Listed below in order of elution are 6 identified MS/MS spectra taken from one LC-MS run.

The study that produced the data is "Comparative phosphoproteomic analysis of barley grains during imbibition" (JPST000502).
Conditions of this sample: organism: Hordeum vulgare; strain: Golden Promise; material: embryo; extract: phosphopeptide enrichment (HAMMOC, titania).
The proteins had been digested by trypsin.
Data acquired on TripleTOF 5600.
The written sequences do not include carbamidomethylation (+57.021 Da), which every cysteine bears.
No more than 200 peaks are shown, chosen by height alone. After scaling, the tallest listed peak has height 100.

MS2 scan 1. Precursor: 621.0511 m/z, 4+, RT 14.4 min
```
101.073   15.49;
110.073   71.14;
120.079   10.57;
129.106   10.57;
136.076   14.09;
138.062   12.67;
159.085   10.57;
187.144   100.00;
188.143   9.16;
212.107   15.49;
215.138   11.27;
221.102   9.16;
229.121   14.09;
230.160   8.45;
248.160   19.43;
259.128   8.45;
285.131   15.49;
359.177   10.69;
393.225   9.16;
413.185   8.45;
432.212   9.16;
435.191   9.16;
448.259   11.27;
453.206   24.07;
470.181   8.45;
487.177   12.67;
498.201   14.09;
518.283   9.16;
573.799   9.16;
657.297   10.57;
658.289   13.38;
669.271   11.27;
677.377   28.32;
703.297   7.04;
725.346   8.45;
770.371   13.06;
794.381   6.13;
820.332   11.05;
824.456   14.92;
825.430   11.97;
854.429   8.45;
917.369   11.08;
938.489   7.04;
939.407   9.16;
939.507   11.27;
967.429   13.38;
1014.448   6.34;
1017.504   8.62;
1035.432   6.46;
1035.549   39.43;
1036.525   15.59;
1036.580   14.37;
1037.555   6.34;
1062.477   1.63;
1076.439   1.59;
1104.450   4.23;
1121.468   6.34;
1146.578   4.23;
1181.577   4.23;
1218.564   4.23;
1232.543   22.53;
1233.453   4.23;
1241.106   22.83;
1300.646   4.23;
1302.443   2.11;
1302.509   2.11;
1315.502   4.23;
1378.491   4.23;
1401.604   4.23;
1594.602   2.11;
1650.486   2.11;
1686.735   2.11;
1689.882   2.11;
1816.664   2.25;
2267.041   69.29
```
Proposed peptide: TLDTVHHDDFHQPNFGTASITK, 90%
PTMs: none
Molecular formula: C109H161N31O36
Ions assigned: 110.073 imm(H), 120.079 imm(F), 187.144 a2, 215.138 b2, 248.160 y2, 285.131 internal FH, 453.206 internal DTVH, 518.283 y10++, 573.799 y11-NH3++, 677.377 y7, 824.456 y8, 938.489 y9, 967.429 y17-H2O++, 1035.549 y10, 1146.578 y11-NH3, 1181.577 y21-H2O++, 1300.646 y12, 2267.041 y20

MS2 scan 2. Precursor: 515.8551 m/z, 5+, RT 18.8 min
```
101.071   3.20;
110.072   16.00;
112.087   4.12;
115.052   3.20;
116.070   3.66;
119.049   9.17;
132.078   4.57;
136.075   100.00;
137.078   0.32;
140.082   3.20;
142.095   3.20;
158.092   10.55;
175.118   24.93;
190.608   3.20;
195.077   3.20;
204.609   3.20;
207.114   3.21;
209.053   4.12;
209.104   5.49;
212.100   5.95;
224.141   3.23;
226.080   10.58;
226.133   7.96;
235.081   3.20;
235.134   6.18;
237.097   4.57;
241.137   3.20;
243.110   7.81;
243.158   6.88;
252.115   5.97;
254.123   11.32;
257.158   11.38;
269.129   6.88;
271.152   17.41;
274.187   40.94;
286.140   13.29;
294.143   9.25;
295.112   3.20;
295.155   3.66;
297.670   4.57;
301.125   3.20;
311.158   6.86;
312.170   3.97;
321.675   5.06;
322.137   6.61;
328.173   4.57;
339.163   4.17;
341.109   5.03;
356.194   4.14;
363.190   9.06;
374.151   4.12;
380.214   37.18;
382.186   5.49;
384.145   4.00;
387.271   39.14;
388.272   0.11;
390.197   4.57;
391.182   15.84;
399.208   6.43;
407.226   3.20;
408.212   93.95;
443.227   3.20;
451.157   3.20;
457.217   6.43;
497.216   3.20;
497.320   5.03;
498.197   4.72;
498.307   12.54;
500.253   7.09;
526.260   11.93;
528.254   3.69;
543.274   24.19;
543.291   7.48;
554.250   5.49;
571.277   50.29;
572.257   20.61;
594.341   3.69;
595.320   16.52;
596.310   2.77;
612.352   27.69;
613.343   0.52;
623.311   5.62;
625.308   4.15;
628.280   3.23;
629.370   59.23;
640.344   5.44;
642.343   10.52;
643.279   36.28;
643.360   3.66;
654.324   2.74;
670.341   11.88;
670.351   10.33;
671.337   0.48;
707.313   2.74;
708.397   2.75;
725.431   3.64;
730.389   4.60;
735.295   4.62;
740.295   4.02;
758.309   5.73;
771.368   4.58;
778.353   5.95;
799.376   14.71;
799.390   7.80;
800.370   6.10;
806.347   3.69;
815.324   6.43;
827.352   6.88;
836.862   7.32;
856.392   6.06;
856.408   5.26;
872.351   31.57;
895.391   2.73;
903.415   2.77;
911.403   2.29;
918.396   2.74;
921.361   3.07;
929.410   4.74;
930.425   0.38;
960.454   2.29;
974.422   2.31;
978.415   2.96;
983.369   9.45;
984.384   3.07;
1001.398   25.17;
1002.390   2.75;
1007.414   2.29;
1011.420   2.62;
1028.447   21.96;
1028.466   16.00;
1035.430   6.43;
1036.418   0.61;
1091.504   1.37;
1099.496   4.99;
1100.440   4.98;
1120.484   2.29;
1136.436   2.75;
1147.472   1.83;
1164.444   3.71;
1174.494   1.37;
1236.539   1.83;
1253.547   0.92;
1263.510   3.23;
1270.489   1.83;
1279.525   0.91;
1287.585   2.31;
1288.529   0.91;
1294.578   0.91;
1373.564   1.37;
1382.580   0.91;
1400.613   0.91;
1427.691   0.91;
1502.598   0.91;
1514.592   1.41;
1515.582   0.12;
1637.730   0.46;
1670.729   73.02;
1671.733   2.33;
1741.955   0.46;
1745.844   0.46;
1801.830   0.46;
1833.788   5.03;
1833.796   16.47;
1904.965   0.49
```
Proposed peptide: RNHYVEGGDAGNREDYINQLVR, 99%
PTMs: none
Molecular formula: C108H167N37O37
Ions assigned: 101.071 imm(Q), 110.072 imm(H), 112.087 imm(R-NH3), 136.075 imm(Y), 137.078 imm(Y) iso1, 158.092 y1-NH3, 175.118 y1, 204.609 b3++, 243.110 internal NQ, 243.158 a2, 254.123 b2-NH3, 257.158 y2-NH3, 271.152 b2, 274.187 y2, 286.140 b4++, 328.173 internal GNR, 356.194 internal INQ, 380.214 a3, 387.271 y3, 388.272 y3 iso1, 390.197 b3-H2O, 391.182 b3-NH3, 399.208 internal AGNR, 408.212 b3, 457.217 b8++, 497.320 y4-H2O, 498.307 y4-NH3, 554.250 b4-NH3, 571.277 b4, 612.352 y5-NH3, 629.370 y5, 642.343 a5, 670.341 b5, 725.431 y6-NH3, 778.353 b14++, 799.390 b6, 827.352 b15-NH3++, 856.408 b7, 1011.420 b9-NH3, 1028.447 b9, 1099.496 b10, 1670.729 b15, 1671.733 b15 iso1, 1833.788 b16

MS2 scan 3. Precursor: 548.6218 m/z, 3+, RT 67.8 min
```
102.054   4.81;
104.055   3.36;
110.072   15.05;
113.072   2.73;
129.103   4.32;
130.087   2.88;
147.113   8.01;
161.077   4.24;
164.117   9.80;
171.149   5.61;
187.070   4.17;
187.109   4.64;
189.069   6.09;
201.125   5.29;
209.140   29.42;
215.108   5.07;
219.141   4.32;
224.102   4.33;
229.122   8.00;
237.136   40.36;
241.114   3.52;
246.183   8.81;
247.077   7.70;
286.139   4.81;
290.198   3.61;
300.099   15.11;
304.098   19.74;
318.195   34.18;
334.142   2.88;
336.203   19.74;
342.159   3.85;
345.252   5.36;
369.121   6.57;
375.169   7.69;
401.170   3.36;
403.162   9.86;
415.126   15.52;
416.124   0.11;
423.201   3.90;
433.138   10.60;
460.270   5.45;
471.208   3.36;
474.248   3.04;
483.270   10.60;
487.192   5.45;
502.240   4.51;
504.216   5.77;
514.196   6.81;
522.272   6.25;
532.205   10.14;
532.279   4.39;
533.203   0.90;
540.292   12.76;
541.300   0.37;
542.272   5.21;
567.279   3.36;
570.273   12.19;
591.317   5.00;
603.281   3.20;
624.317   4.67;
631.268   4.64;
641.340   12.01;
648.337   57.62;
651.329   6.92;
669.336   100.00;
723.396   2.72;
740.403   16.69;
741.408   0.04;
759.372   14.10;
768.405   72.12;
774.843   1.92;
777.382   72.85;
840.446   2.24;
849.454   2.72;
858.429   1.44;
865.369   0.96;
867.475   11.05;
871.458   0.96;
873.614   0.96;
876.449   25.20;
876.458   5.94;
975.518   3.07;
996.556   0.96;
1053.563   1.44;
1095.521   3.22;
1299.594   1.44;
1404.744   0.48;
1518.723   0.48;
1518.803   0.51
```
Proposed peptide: HVVFGEVVEGMDVVK, 99%
PTMs: none
Molecular formula: C74H118N18O22S
Ions assigned: 102.054 imm(E), 104.055 imm(M), 110.072 imm(H), 129.103 y1-H2O, 130.087 y1-NH3, 147.113 y1, 187.070 internal GE, 189.069 internal GM, 209.140 a2, 237.136 b2, 246.183 y2, 247.077 internal MD, 286.139 internal GEV, 304.098 internal GMD, 318.195 b3-H2O, 334.142 internal FGE, 336.203 b3, 345.252 y3, 403.162 internal GMDV, 433.138 internal EGMD, 460.270 y4, 483.270 b4, 540.292 b5, 541.300 b5 iso1, 591.317 y5, 641.340 a6, 648.337 y6, 651.329 b6-H2O, 669.336 b6, 759.372 y7-H2O, 768.405 b7, 777.382 y7, 849.454 b8-H2O, 858.429 y8-H2O, 867.475 b8, 876.449 y8, 975.518 y9, 1299.594 b12

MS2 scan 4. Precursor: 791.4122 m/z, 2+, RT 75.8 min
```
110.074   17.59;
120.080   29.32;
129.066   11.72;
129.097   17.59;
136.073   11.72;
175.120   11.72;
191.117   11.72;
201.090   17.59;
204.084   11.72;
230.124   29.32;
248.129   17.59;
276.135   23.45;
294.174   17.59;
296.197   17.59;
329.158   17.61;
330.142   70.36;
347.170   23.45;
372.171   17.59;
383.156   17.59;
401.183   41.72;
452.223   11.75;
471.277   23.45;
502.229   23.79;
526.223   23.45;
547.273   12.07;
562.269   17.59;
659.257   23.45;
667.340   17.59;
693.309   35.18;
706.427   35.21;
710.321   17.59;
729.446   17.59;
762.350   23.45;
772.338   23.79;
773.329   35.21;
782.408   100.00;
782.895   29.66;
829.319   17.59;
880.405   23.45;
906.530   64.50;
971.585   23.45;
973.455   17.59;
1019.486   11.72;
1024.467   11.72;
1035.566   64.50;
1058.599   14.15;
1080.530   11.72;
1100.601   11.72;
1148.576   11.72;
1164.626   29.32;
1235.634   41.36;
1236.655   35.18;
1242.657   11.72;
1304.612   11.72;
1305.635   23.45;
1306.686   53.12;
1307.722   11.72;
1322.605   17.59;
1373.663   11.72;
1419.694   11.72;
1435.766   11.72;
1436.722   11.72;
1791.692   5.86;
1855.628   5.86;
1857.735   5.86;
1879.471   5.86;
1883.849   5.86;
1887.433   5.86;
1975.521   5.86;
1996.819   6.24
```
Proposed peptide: QFAAEEISSM[+15.9949]VLIK, 99%
PTMs: oxidation on M10
Molecular formula: C70H116N16O23S
Ions assigned: 120.080 imm(F), 276.135 b2, 329.158 b3-H2O, 330.142 b3-NH3, 347.170 b3, 401.183 b4-NH3, 659.257 b6-NH3, 706.427 y6, 729.446 y7-CH4SO, 772.338 b7-NH3, 782.408 precursor-H2O++, 782.895 precursor-NH3++, 906.530 y8, 1035.566 y9, 1164.626 y10, 1235.634 y11, 1304.612 b12-H2O, 1306.686 y12, 1322.605 b12, 1435.766 y13-H2O, 1436.722 y13-NH3

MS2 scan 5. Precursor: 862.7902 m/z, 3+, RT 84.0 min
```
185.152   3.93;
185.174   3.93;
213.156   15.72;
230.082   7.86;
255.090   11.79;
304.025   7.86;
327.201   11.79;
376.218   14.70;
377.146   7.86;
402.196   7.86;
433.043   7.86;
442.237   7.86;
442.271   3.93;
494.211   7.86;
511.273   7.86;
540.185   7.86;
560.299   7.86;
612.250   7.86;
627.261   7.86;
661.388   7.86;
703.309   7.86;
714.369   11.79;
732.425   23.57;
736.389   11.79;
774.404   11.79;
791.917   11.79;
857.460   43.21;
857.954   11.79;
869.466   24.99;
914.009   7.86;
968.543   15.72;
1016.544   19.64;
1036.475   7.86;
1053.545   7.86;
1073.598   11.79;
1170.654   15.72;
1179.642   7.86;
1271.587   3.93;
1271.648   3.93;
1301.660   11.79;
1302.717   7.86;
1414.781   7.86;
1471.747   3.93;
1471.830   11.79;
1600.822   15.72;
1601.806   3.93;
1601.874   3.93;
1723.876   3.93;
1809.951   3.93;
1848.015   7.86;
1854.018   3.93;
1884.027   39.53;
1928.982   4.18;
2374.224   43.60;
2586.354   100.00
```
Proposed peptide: VINDNFGIIEGLMTTVHAITATQK, 99%
PTMs: none
Molecular formula: C114H188N30O36S
Ions assigned: 213.156 b2, 327.201 b3, 376.218 y3, 377.146 internal DNF, 402.196 internal TATQ, 442.237 b4, 661.388 y6, 732.425 y7, 736.389 y14++, 791.917 y15-H2O++, 857.460 y16++, 857.954 y16++ iso1, 869.466 y8, 914.009 y17++, 968.543 y9, 1170.654 y11, 1414.781 y13, 1600.822 y15, 1601.806 b15-NH3, 1809.951 y17-NH3, 1884.027 y18, 2374.224 y22, 2586.354 precursor

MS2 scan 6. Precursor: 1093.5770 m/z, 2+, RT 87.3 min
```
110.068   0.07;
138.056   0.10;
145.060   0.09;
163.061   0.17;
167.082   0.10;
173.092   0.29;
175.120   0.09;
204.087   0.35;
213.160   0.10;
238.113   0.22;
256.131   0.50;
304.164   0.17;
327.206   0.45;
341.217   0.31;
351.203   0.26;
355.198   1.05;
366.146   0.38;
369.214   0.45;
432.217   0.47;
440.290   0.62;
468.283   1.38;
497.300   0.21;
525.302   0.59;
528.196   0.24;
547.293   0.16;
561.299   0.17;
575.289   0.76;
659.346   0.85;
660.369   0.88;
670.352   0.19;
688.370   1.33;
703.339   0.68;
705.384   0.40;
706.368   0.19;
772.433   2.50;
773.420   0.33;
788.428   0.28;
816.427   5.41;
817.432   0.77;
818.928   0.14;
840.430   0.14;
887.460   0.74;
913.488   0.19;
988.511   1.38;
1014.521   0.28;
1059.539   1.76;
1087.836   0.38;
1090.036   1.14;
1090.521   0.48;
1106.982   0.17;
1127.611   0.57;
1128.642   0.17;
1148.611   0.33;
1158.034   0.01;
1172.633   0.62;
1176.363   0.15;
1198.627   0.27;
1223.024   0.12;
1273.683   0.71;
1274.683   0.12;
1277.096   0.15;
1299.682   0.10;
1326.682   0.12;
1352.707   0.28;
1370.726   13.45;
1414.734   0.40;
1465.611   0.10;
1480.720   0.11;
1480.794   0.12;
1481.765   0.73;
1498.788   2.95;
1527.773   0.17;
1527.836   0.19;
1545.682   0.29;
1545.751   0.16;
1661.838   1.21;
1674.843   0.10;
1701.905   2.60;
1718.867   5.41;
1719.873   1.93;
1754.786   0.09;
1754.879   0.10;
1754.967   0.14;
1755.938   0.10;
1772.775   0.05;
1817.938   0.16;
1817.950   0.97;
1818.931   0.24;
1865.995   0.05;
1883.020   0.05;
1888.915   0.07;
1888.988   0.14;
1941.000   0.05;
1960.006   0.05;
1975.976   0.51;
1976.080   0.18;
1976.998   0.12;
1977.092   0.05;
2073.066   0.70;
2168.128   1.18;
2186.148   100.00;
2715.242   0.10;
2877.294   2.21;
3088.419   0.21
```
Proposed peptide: IPSAVGYQPTLATDLGGLQER, 85%
PTMs: none
Molecular formula: C96H156N26O32
Ions assigned: 175.120 y1, 256.131 internal PSA, 304.164 y2, 341.217 a4, 351.203 b4-H2O, 355.198 internal PSAV, 369.214 b4, 432.217 y3, 440.290 a5, 468.283 b5, 525.302 b6, 659.346 y6, 660.369 a7, 670.352 b7-H2O, 688.370 b7, 772.433 y7, 788.428 a8, 816.427 b8, 817.432 b8 iso1, 887.460 y8, 913.488 b9, 988.511 y9, 1014.521 b10, 1059.539 y10, 1127.611 b11, 1172.633 y11, 1198.627 b12, 1273.683 y12, 1274.683 y12 iso1, 1299.682 b13, 1352.707 y13-H2O, 1370.726 y13, 1414.734 b14, 1480.794 y14-H2O, 1481.765 y14-NH3, 1498.788 y14, 1527.836 b15, 1661.838 y15, 1718.867 y16, 1719.873 y16 iso1, 1754.967 b18, 1817.938 y17, 1818.931 y17 iso1, 1865.995 b19-NH3, 1883.020 b19, 1888.988 y18, 1975.976 y19, 2073.066 y20, 2186.148 precursor